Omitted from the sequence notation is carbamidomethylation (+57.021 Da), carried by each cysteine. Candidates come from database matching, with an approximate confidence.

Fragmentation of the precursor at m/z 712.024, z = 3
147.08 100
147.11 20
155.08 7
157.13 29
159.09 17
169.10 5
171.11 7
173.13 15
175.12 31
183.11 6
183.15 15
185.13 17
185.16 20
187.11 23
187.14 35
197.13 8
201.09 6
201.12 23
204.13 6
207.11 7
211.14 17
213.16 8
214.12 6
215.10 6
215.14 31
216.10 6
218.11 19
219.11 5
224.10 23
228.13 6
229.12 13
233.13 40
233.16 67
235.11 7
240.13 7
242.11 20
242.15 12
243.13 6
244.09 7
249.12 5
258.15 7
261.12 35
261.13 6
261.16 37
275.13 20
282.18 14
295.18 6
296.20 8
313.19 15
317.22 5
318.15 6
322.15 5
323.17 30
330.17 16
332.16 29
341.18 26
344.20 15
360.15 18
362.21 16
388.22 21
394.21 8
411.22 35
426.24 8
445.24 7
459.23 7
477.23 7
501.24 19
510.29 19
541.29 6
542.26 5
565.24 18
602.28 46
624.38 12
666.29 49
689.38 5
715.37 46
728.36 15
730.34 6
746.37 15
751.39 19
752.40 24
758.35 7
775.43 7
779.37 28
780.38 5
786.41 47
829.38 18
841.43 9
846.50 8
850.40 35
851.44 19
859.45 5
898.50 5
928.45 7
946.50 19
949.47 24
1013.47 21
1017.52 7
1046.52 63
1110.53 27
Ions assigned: y1 +R at 175.12; y2 +M[Oxidation] at 322.15; y4 +NE at 565.24; y5 +T at 666.29; y6 +I at 779.37; y7 +A at 850.40; y8 +Y at 1013.47; y9 +P at 1110.53; b2 +IF at 261.16; b3 +T at 362.21; y2-CH4SO at 258.15; y4-CH4SO at 501.24; y5-CH4SO at 602.28; y6-CH4SO at 715.37; y7-CH4SO at 786.41; y8-CH4SO at 949.47; y9-CH4SO at 1046.52; y16-H2O^2+ at 928.45; b3-H2O at 344.20; b8-H2O at 859.45; a2 at 233.16; int(TID) at 330.17; int(SFP) at 332.16; int(PYAI) at 445.24; int(FTID) at 477.23
Best match: IFTIDVTSFPYAITNEM[Oxidation]R 0.99
Bond coverage: 10 of 17 | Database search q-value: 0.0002 | Protein's organism: Phaeodactylum tricornutum | Neutral mass: 2133.050 Da | Order not fixed by the main ion series: I1-F2, I4-F9, N15-E16

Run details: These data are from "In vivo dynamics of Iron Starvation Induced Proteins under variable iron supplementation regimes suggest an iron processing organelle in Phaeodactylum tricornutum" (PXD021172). In terms of species, the sample is from Phaeodactylum tricornutum. The sample: material: cells. The peptides come from proteins digested with trypsin. Note that the instrument was Q Exactive Plus.